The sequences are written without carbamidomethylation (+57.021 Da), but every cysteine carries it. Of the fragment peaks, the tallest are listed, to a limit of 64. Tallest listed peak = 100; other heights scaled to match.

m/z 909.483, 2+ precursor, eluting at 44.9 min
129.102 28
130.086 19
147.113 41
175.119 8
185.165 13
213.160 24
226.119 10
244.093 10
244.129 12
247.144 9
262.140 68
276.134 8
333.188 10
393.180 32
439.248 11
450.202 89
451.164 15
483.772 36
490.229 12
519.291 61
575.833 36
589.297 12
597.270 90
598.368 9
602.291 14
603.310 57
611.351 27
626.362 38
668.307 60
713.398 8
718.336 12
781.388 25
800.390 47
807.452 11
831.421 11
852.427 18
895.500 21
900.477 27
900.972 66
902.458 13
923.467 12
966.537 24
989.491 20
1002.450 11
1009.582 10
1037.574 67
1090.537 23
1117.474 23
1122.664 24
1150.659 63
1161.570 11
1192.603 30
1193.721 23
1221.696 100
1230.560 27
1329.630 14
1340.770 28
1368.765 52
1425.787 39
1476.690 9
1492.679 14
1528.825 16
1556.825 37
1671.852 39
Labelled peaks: y1 +K (147.11), y2 +D (262.14), y3 +M (393.18), y4 +G (450.20), y5 +F (597.27), y6 +A (668.31), y7 +L (781.39), y8 +A (852.43), y9 +A (923.47), y12 +PTA (1192.60), b5 (626.36), b8 +PTA (895.50), b9 +A (966.54), b9++ (483.77), b10 +A (1037.57), b10++ (519.29), b11 +L (1150.66), b11++ (575.83), b12 +A (1221.70), b12++ (611.35), b13 +F (1368.77), b14 +G (1425.79), b14++ (713.40), b15 +M (1556.83), b16 +D (1671.85), y1-H2O (129.10), y1-NH3 (130.09), y2-H2O (244.13), b8-H2O++ (439.25), a5 (598.37), a10 (1009.58), a11 (1122.66), a13 (1340.77), a15 (1528.83), prec-H2O++ (900.48), prec-NH3++ (900.97), internal AFG (276.13), internal FGMD (451.16)
Suggested sequence: RIINEPTAAALAFGMDK
Certainty: 99%
Modified residues: none; Elemental formula: C80H132N22O24S; Matched intensity: 76%; Backbone bonds with an ion: 10 of 16; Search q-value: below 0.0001; Organism: Cupriavidus necator; Measured neutral mass: 1816.951 Da; Order not fixed by the main ion series: R1-E5, P6-A8
Likely co-fragmented peptide: AGDVFVLDSDPTPGDGTR, charge 2, m/z 909.93; its peaks: y1 (175.12), b3 (244.09), y3 (333.19), b5 (490.23), b6 (589.30), y6 (602.29), y8 (800.39), y10 (1002.45), y11 (1117.47), y12 (1230.56), y13 (1329.63), y14 (1476.69)

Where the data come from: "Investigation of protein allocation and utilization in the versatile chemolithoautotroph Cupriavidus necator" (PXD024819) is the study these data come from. Sample organism: Cupriavidus necator H16. Experimental condition: strain: H16 (DSM 428); genome: GCA_000009285.2; material: whole cells; setting: chemostat steady state; medium: minimal medium, ammonium limitation (fructose carbon source); dilution rate: 0.20 per hour. Enzyme used for proteolysis: trypsin. The fragmentation method was HCD, and the measurements were made on Q Exactive HF.